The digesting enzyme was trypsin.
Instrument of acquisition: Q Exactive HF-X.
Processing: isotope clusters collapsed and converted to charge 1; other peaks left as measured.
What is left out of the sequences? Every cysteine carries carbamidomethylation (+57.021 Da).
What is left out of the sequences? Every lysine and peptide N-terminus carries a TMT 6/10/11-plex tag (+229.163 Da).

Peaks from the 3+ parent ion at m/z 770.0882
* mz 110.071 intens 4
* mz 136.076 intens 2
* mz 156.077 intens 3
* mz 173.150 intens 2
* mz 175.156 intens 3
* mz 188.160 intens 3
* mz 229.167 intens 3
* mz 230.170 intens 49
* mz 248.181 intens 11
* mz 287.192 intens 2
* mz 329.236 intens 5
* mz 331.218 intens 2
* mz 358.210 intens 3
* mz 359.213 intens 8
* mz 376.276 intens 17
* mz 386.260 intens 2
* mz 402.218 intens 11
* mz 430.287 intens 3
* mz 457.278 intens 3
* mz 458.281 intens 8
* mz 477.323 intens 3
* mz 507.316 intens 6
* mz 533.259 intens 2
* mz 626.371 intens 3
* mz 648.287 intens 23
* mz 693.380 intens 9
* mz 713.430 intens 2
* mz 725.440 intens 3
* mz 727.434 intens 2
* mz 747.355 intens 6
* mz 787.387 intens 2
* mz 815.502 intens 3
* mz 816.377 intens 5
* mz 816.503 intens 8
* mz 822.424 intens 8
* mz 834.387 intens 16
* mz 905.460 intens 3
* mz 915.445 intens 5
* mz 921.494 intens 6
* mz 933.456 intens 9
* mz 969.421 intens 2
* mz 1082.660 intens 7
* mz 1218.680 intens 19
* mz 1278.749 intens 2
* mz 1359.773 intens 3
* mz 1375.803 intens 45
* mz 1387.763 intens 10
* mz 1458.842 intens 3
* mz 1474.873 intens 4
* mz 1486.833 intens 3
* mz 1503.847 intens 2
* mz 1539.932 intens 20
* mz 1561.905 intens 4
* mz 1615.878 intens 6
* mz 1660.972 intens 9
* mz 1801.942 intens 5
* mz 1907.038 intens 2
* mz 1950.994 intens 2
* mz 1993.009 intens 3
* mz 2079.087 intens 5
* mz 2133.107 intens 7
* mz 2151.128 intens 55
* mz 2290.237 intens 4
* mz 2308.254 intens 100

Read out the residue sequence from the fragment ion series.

The 3+ precursor at m/z 770.0882 corresponds to a neutral mass of 2307.243 Da.

Reading from the C-terminal end, the y series starts at water plus a proton (19.018):
y1 376.276: +357.258 = K(+229.16)
y2 507.316: +131.040 = M
y? 693.380: +186.064 = a gap consistent with W, or A + D, or E + G
y? 822.424: +129.044 = E
y? 921.494: +99.070 = V
y? 1278.749: +357.255 = K(+229.16)
y? 1375.803: +97.054 = P
y? 1474.873: +99.070 = V
y? 1561.905: +87.032 = S
y? 1660.972: +99.067 = V
y? 1907.038: +246.066 = a gap consistent with D + M
Gap between the last y ion and the whole peptide (MH+): 401.21 = a gap consistent with D + G, after taking off the terminal +229.16

b ions: N-terminus first, starting mass one proton (1.007):
b1 287.192: +286.185 = G with the terminal +229.16
b2 402.218: +115.026 = D
b3 533.259: +131.041 = M
b4 648.287: +115.028 = D
b5 747.355: +99.068 = V
b6 834.387: +87.032 = S
b7 933.456: +99.069 = V
b9 1387.763: +454.307 = a gap consistent with K(+229.16) + P
b10 1486.833: +99.070 = V
b11 1615.878: +129.045 = E
b? 1801.942: +186.064 = a gap consistent with W, or A + D, or E + G
Final b -> MH+ less water: 488.30 = a gap consistent with K(+229.16) + M

Result: GDMDVSVPKVE(186.064 Da)MK, incomplete where a mass is shown.

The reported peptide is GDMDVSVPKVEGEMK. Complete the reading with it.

186.064 Da is GE, whose residues add up to 186.064.
Its calculated mass is 2307.242 Da, and the precursor gives 2307.243.

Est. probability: 0.99
Annotation: 2308.254 = precursor, 230.170 = whole tag, 1375.803 = y8, 648.287 = b4, 376.276 = y1, 834.387 = b6, 402.218 = b2, 1387.763 = b9, 933.456 = b7, 1660.972 = y11, 693.380 = y4, 822.424 = y5, 507.316 = y2, 747.355 = b5, 1615.878 = b11, 921.494 = y6, 915.445 = b7-H2O, 816.377 = b6-H2O, 1801.942 = b13, 1474.873 = y9, 1561.905 = y10, 905.460 = a7, 1486.833 = b10, 1458.842 = a10, 1359.773 = a9, 1278.749 = y7, 533.259 = b3, 1907.038 = y13, 287.192 = b1